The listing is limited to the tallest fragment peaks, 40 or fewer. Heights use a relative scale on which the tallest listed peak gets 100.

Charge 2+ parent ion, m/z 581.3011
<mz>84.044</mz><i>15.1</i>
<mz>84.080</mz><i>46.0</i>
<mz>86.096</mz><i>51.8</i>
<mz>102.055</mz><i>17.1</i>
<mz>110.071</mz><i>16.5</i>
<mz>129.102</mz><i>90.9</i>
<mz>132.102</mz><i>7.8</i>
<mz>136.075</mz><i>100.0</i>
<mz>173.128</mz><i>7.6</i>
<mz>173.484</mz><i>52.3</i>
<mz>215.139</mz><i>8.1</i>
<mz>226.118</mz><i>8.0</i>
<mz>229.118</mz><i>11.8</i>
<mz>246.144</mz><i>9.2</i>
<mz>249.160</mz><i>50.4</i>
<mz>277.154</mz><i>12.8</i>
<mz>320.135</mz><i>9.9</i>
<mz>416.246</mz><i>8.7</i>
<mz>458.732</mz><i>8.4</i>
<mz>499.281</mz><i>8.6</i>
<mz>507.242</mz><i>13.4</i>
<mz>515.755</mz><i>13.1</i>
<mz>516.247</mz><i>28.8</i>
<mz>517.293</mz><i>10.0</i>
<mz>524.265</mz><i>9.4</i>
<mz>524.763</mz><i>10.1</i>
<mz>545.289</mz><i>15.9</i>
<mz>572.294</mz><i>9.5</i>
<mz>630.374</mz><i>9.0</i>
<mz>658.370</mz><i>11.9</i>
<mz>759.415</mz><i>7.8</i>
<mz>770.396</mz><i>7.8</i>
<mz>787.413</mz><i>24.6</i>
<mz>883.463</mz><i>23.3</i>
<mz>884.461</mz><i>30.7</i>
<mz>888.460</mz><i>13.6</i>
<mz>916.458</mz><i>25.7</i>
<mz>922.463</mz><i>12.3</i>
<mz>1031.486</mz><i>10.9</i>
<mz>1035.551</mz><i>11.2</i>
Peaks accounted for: 132.102 = y1, 246.144 = y2, 416.246 = b3, 545.289 = b4, 658.370 = b5, 787.413 = b6, 916.458 = b7, 458.732 = b7(2+), 515.755 = b8(2+), 229.118 = y2-17, 770.396 = b6-17, 507.242 = b8-17(2+), 517.293 = a4, 630.374 = a5, 759.415 = a6, 888.460 = a7, 572.294 = precursor-18(2+), 84.044 = Imm-E-18, 84.080 = Imm-K-17, 86.096 = Imm-L/I, 102.055 = Imm-E
Call: RMKELEENL (firm)
Mods: none
Chemical formula: C48H84N14O17S
Calculated mass: 1160.5860 Da
Precursor error: +1.5 ppm
Source protein: Ataxin-10 (ATXN10, Q9UBB4)
Residues: 189-197
Organism: Homo sapiens
Order not shown by the fragments: R1-K3

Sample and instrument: Sample organism: Homo sapiens. The sample: run type: fraction series; strain: SK-N-MC expressing HLA-A*02:01; material: cells; health: Ewing sarcoma; treatment: interferon gamma; dose: 100 IU/mL; time: 24 h; extract: HLA class I peptides (bb7.2 immunoprecipitation); fraction: 6. The workflow contained no protease digestion step. Instrument used: Orbitrap Fusion. Fragmentation used: HCD.